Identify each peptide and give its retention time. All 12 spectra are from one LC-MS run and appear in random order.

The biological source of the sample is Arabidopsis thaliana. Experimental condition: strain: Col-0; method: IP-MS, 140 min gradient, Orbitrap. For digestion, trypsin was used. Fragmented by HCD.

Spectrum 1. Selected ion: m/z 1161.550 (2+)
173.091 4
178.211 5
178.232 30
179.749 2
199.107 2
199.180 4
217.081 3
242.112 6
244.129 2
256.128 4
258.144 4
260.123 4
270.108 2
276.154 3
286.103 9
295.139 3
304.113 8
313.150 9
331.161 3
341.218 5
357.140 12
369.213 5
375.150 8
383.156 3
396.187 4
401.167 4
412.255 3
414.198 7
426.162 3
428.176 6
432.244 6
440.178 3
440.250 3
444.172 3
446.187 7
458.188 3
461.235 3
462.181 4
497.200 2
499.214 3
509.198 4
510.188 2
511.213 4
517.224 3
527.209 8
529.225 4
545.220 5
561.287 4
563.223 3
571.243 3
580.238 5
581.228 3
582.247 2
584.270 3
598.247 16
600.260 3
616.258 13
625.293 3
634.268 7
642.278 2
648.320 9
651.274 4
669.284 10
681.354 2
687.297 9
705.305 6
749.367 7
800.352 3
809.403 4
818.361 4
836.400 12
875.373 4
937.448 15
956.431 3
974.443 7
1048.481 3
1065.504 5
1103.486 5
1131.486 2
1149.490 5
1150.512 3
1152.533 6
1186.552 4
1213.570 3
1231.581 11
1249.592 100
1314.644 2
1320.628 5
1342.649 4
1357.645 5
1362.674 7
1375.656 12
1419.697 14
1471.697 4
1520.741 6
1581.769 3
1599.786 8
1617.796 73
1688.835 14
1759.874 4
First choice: SDTASTAAPTGLPSQTSTSEGVEK 99%
Fragment ions: {"int TA": 173.09, "int PT": 199.11, "int DT": 217.08, "int TAS-H2O": 242.11, "int TAA": 244.13, "int PTG": 256.13, "y2-H2O+": 258.14, "int TAS": 260.12, "y2+": 276.15, "b3-H2O+": 286.10, "int PSQ-H2O": 295.14, "b3+": 304.11, "int PSQ": 313.15, "int ASTA": 331.16, "b4-H2O+": 357.14, "int PTGL": 369.21, "b4+": 375.15, "int PSQT": 414.20, "y4+": 432.24, "b5-H2O+": 444.17, "b5+": 462.18, "b6-H2O+": 545.22, "y5+": 561.29, "b7-H2O+": 616.26, "y12++": 625.29, "b7+": 634.27, "y6+": 648.32, "b8-H2O+": 687.30, "b8+": 705.31, "y7+": 749.37, "y16++": 809.40, "y8+": 836.40, "y9+": 937.45, "y10-NH3+": 1048.48, "y10+": 1065.50, "y11+": 1152.53, "y12-H2O+": 1231.58, "y12+": 1249.59, "y13+": 1362.67, "y14+": 1419.70, "y15+": 1520.74, "y16-H2O+": 1599.79, "y16+": 1617.80, "y17+": 1688.84, "y18+": 1759.87}
Retention time: 46.8 min

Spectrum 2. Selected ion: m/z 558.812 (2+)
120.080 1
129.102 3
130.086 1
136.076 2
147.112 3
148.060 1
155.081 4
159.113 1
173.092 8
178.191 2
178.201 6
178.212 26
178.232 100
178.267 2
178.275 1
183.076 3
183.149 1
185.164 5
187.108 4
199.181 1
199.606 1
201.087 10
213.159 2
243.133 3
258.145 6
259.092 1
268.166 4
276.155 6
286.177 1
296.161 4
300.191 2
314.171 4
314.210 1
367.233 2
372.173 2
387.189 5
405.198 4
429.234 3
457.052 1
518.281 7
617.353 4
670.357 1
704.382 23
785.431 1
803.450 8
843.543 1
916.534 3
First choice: EALVSVLEEK 99%
Fragment ions: {"y1-H2O+": 129.10, "y1-NH3+": 130.09, "y1+": 147.11, "a2+": 173.09, "b2-H2O+": 183.08, "b2+": 201.09, "y2-H2O+": 258.15, "y2+": 276.16, "a3+": 286.18, "b3-H2O+": 296.16, "int LVS": 300.19, "b3+": 314.17, "int LEE": 372.17, "y3-H2O+": 387.19, "y3+": 405.20, "int SVLE": 429.23, "y4+": 518.28, "y5+": 617.35, "y6+": 704.38, "y7+": 803.45, "y8+": 916.53}
Retention time: 74.9 min

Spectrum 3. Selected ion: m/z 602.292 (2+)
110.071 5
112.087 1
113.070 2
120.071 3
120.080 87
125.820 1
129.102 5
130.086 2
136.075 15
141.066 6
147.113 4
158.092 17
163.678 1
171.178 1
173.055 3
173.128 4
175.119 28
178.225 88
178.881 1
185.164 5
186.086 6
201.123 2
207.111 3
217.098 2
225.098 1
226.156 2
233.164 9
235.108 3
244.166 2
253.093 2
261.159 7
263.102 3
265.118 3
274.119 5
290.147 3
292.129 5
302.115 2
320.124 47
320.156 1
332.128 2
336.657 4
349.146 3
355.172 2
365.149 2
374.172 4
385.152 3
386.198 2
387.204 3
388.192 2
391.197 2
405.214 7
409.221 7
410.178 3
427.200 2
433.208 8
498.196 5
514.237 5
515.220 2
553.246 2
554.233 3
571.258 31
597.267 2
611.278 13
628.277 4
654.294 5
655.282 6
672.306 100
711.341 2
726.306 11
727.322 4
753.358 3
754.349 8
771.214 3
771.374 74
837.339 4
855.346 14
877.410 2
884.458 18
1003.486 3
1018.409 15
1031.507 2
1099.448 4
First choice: GDFLVTGSHDR 99%
Fragment ions: {"imm. H": 110.07, "imm. R-NH3": 112.09, "imm. F": 120.08, "y1-NH3+": 158.09, "b2+": 173.06, "int VT-CO": 173.13, "y1+": 175.12, "int VT": 201.12, "int SH": 225.10, "int FL-CO": 233.16, "int DF-CO": 235.11, "int HD": 253.09, "int FL": 261.16, "int DF": 263.10, "y2+": 290.15, "a3+": 292.13, "b3-H2O+": 302.12, "b3+": 320.12, "y6++": 336.66, "a4+": 405.21, "y3-NH3+": 410.18, "b4+": 433.21, "y4+": 514.24, "y5-H2O+": 553.25, "y5-NH3+": 554.23, "y5+": 571.26, "y6-H2O+": 654.29, "y6-NH3+": 655.28, "y6+": 672.31, "y7-H2O+": 753.36, "y7-NH3+": 754.35, "y7+": 771.37, "y8+": 884.46}
Retention time: 30.1 min

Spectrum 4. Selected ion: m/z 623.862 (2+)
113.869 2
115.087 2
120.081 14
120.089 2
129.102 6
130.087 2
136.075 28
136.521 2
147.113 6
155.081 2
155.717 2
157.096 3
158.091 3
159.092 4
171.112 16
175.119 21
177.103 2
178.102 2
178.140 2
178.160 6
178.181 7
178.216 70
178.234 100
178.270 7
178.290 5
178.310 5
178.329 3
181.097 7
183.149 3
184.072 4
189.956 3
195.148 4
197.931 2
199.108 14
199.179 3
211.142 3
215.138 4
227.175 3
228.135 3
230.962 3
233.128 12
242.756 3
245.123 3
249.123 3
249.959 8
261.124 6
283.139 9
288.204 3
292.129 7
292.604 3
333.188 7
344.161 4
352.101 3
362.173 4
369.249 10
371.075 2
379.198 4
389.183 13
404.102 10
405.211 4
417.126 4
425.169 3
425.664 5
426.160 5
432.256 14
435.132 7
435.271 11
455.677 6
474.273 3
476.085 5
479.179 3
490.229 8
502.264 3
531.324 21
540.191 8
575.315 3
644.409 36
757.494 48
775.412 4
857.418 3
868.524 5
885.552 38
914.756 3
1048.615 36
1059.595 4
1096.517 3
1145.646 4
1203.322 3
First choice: TPYQLLVVASR 99%
Fragment ions: {"imm. Y": 136.08, "y1-NH3+": 158.09, "a2+": 171.11, "y1+": 175.12, "b2-H2O+": 181.10, "b2+": 199.11, "y2-NH3+": 245.12, "y3+": 333.19, "b3-H2O+": 344.16, "b3+": 362.17, "int PYQ": 389.18, "int YQL": 405.21, "y4+": 432.26, "b4+": 490.23, "int PYQL": 502.26, "y5+": 531.32, "y6+": 644.41, "y7+": 757.49, "y8-NH3+": 868.52, "y8+": 885.55, "y9+": 1048.62}
Retention time: 85.2 min

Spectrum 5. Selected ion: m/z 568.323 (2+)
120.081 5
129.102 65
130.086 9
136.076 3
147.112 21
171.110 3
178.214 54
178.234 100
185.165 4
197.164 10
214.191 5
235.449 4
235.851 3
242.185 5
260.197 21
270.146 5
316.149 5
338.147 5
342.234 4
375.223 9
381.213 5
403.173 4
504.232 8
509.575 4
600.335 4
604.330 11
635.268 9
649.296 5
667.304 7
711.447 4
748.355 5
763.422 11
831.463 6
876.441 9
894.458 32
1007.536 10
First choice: KIMTSTVDIK 99%
Fragment ions: {"y1-H2O+": 129.10, "y1-NH3+": 130.09, "y1+": 147.11, "a2+": 214.19, "b2+": 242.19, "y2+": 260.20, "int TVD": 316.15, "y3+": 375.22, "b7++": 381.21, "y7+": 763.42, "b8+": 876.44, "y8+": 894.46, "y9+": 1007.54}
Retention time: 29.5 min

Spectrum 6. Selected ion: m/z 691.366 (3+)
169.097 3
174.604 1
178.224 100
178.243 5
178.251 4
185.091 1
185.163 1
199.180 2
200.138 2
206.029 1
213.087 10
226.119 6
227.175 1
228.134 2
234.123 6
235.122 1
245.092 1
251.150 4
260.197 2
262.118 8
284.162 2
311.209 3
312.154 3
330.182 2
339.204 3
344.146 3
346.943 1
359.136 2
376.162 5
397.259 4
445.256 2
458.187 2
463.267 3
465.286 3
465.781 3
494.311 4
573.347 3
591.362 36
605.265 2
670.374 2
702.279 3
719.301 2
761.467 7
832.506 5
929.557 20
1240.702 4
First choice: NFNIDDLPDVPAGLPPHLK 99%
Fragment ions: {"int PAG": 226.12, "a2+": 234.12, "b2-NH3+": 245.09, "y2+": 260.20, "b2+": 262.12, "int PDV": 312.15, "int PAGL": 339.20, "int IDD": 344.15, "b3-NH3+": 359.14, "b3+": 376.16, "y3+": 397.26, "int LPPH": 445.26, "int NIDD": 458.19, "y9++": 465.29, "y4+": 494.31, "y5+": 591.36, "b6-NH3+": 702.28, "b6+": 719.30, "y7+": 761.47, "y8+": 832.51, "y9+": 929.56, "y12+": 1240.70}
Retention time: 111.6 min

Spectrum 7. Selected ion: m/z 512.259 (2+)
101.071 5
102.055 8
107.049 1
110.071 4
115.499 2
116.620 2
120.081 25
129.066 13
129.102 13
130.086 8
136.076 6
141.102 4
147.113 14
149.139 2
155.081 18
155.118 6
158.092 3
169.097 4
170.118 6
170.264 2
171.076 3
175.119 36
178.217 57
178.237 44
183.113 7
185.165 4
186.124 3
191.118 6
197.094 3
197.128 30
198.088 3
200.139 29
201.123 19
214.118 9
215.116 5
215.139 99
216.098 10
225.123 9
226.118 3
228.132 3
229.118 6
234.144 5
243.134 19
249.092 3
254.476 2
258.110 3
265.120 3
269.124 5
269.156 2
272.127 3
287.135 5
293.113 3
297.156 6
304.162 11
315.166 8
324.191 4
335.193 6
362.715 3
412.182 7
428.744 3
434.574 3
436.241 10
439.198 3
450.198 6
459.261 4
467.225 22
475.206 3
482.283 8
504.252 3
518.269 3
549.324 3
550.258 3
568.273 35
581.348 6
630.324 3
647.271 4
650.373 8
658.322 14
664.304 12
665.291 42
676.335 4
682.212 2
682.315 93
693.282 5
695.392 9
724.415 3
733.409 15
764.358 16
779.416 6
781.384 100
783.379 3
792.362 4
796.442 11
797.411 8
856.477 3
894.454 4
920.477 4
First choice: EIVNTYER 99%
Fragment ions: {"a1+": 102.06, "imm. Y": 136.08, "y1-NH3+": 158.09, "y1+": 175.12, "int VN-CO": 186.12, "int NT-H2O": 198.09, "int VN": 214.12, "a2+": 215.14, "int NT": 216.10, "b2-H2O+": 225.12, "b2+": 243.13, "int TY": 265.12, "y2-NH3+": 287.14, "int YE": 293.11, "int VNT-H2O": 297.16, "y2+": 304.16, "int VNT": 315.17, "b3-H2O+": 324.19, "y3-NH3+": 450.20, "y3+": 467.23, "y4-H2O+": 550.26, "y4+": 568.27, "y5-H2O+": 664.30, "y5-NH3+": 665.29, "y5+": 682.32, "y6-NH3+": 764.36, "y6+": 781.38}
Probable co-eluting peptide: DITNVAVHR (2+, m/z 512.78): b2+ 229.12, y4+ 482.28, y5+ 581.35, y6+ 695.39, y7+ 796.44
Retention time: 27.3 min

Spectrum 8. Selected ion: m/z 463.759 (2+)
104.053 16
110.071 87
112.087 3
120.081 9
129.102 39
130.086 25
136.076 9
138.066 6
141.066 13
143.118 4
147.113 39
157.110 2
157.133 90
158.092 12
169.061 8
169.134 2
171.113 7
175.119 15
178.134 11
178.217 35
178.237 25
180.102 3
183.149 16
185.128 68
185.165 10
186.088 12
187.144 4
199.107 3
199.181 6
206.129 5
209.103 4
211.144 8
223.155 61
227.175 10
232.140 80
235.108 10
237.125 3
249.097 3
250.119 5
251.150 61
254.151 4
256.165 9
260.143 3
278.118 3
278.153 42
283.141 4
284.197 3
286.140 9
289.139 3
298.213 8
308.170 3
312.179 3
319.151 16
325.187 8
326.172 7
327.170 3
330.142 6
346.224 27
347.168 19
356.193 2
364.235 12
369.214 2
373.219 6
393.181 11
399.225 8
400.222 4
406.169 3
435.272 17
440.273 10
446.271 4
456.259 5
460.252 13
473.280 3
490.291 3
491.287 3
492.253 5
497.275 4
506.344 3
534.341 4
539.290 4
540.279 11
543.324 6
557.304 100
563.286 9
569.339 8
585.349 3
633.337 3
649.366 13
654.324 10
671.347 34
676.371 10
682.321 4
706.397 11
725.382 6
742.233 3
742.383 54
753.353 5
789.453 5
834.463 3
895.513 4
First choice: HLLAVDMK 99%
Fragment ions: {"imm. M": 104.05, "imm. H": 110.07, "y1-H2O+": 129.10, "y1-NH3+": 130.09, "y1+": 147.11, "a2+": 223.16, "b2+": 251.15, "y2-H2O+": 260.14, "y2+": 278.15, "int LAV": 284.20, "int AVD": 286.14, "int LLA": 298.21, "b6++": 325.19, "b3-H2O+": 346.22, "b3+": 364.24, "y3+": 393.18, "int LAVD": 399.23, "b4+": 435.27, "y4+": 492.25, "a5+": 506.34, "b5+": 534.34, "y5+": 563.29, "b6+": 649.37, "y6+": 676.37, "y7+": 789.45}
Retention time: 34.4 min

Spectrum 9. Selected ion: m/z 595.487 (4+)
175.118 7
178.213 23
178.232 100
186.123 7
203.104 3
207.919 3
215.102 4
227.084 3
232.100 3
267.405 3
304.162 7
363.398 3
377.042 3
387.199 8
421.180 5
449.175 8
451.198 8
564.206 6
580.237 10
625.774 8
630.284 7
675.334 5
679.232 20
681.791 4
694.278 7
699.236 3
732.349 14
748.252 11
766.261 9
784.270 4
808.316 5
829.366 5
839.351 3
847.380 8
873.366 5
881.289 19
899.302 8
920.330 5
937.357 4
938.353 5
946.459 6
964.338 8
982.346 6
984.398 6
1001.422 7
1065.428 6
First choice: EAEHDDSDTEGKQENNEM(ox)ER 99%
Fragment ions: {"y1+": 175.12, "y2+": 304.16, "y3-CH4SO+": 387.20, "b4-H2O+": 449.18, "y3+": 451.20, "b5-H2O+": 564.21, "y4+": 580.24, "y10++": 625.77, "y5-CH4SO+": 630.28, "b6-H2O+": 679.23, "y11-NH3++": 681.79, "y5+": 694.28, "b7-H2O+": 766.26, "b7+": 784.27, "y6+": 808.32, "y7-CH4SO+": 873.37, "b8-H2O+": 881.29, "b8+": 899.30, "y7-NH3+": 920.33, "y7+": 937.36, "y7+ M+1": 938.35, "b9-H2O+": 982.35, "y8-CH4SO+": 1001.42, "y8+": 1065.43}
Retention time: 7.6 min

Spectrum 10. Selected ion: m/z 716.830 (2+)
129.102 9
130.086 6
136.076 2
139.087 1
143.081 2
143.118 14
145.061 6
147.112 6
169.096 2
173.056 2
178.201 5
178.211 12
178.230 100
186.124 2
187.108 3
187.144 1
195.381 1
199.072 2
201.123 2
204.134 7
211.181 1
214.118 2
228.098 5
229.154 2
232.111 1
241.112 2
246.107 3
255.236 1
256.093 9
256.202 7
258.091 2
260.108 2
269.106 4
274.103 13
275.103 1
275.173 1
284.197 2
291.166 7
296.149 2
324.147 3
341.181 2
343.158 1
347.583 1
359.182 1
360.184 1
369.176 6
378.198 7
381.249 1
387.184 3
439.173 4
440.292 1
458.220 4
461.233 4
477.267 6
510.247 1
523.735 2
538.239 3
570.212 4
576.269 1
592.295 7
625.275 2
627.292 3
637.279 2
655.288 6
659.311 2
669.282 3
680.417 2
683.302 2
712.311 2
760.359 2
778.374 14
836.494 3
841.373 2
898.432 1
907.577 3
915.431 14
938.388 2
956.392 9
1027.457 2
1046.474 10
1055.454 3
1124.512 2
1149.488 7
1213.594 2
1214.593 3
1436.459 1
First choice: DGTIMHWDVSSGK 99%
Fragment ions: {"y1-H2O+": 129.10, "y1-NH3+": 130.09, "a2+": 145.06, "y1+": 147.11, "b2+": 173.06, "y2-H2O+": 186.12, "y2-NH3+": 187.11, "y2+": 204.13, "a3+": 246.11, "b3-H2O+": 256.09, "b3+": 274.10, "y3+": 291.17, "y4-H2O+": 360.18, "b4-H2O+": 369.18, "y4+": 378.20, "b4+": 387.18, "int HWD": 439.17, "y8++": 458.22, "y5+": 477.27, "y9++": 523.74, "int HWDV": 538.24, "int MHWD": 570.21, "y6+": 592.30, "a6+": 627.29, "b6-H2O+": 637.28, "b6+": 655.29, "y12++": 659.31, "y7-H2O+": 760.36, "y7+": 778.37, "b7+": 841.37, "y8+": 915.43, "b8-H2O+": 938.39, "b8+": 956.39, "y9+": 1046.47, "b9+": 1055.45}
Retention time: 61.7 min

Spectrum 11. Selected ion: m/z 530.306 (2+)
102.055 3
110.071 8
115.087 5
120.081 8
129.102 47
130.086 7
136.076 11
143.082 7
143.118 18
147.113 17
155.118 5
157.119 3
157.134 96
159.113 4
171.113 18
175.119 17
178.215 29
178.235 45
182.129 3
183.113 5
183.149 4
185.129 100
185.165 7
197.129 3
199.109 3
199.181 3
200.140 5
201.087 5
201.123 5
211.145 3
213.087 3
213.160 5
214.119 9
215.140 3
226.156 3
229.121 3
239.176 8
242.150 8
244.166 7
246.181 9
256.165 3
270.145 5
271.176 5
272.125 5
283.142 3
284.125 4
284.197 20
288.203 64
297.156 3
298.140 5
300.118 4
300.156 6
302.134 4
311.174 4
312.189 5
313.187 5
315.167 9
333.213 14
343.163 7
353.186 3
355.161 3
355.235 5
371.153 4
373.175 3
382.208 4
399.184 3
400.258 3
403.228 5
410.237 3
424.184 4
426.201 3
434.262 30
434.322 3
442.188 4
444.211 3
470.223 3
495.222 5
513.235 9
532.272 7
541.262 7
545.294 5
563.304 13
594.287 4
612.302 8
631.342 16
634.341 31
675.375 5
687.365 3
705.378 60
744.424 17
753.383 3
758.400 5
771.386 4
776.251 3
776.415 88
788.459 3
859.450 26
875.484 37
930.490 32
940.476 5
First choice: ALVAAAETSVK 99%
Fragment ions: {"imm. E": 102.06, "int AA-CO": 115.09, "y1-H2O+": 129.10, "y1-NH3+": 130.09, "int AA": 143.08, "int VA-CO": 143.12, "y1+": 147.11, "a2+": 157.13, "int VA": 171.11, "b2+": 185.13, "int LV-CO": 185.17, "int AE": 201.09, "int LV": 213.16, "int AAA": 214.12, "int VAA": 242.15, "y2+": 246.18, "int AAE": 272.13, "int AET-H2O": 284.13, "b3+": 284.20, "int AET": 302.13, "int VAAA": 313.19, "y3+": 333.21, "int AAAE": 343.16, "b4+": 355.24, "int AAET": 373.18, "y4+": 434.26, "y5-H2O+": 545.29, "y5+": 563.30, "y6+": 634.34, "y7-H2O+": 687.37, "y7+": 705.38, "y8-H2O+": 758.40, "y8+": 776.42, "y9+": 875.48}
Retention time: 34.2 min

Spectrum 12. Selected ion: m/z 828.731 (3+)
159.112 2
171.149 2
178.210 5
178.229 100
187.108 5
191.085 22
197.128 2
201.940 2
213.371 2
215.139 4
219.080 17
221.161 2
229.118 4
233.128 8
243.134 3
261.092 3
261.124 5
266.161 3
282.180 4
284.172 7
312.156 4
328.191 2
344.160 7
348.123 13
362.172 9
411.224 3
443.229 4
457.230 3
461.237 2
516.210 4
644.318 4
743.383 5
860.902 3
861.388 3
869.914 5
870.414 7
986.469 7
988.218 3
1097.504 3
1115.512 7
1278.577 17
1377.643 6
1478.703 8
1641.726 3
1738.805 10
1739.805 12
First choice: SMELSVVPYTVYENEVC(cam)SIHK 99%
Fragment ions: {"a2+": 191.09, "b2+": 219.08, "y2-H2O+": 266.16, "y2+": 284.17, "int PYT-H2O": 344.16, "b3+": 348.12, "int PYT": 362.17, "int VPYT": 461.24, "y5+": 644.32, "y6+": 743.38, "y14-H2O++": 860.90, "y14-NH3++": 861.39, "y14++": 869.91, "y14++ M+1": 870.41, "y8+": 986.47, "y9-H2O+": 1097.50, "y9+": 1115.51, "y10+": 1278.58, "y11+": 1377.64, "y12+": 1478.70, "y14+": 1738.81, "y14+ M+1": 1739.81}
Retention time: 111.2 min